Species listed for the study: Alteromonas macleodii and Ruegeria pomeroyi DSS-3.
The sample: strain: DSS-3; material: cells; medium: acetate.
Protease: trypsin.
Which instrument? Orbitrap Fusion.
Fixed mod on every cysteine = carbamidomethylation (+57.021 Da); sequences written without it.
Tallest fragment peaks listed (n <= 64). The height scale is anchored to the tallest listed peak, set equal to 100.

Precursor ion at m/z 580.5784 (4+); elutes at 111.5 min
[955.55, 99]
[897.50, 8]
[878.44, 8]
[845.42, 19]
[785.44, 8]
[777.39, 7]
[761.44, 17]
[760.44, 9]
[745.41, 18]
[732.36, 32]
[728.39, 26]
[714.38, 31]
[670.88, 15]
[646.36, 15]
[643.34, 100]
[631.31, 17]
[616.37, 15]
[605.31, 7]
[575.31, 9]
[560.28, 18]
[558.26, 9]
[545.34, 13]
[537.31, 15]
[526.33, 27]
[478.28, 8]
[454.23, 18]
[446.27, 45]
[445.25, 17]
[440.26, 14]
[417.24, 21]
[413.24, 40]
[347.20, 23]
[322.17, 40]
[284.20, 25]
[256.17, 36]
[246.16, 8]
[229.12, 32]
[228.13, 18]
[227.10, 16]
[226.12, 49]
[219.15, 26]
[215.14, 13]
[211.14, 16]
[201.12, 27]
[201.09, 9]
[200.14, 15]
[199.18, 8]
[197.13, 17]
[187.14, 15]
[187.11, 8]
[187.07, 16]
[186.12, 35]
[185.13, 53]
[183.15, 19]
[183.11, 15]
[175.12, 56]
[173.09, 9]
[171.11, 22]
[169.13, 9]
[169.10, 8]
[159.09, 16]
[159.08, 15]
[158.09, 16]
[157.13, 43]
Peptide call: LAVEIPQIDAEGKPLEAVVTAR
Confidence in the match: 99%
Could also be: -
Modified residues: none; Elemental formula: C103H175N27O33; Theoretical neutral mass: 2318.2846 Da; Error: -0.0 ppm; Cleavages seen: 14 of 21; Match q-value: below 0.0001; From protein: PAN domain protein (SPO0133, Q5LWT4); Position in protein: 782-803; Protein's organism: Ruegeria pomeroyi; Measured neutral mass: 2318.284 Da; Residues whose order the peaks leave open: L1-A2, P6-I8, A10-K13, P14-L15
Marked peaks: [(955.55, "y9"), (175.12, "y1"), (185.13, "b2"), (446.27, "y4"), (157.13, "a2"), (413.24, "b4"), (526.33, "b5"), (728.39, "y14++"), (284.20, "b3"), (347.20, "y3"), (745.41, "y7"), (454.23, "int(PQID)"), (158.09, "y1-NH3"), (616.37, "y6"), (670.88, "y13++"), (545.34, "y5"), (478.28, "y9++"), (246.16, "y2"), (897.50, "y17++")]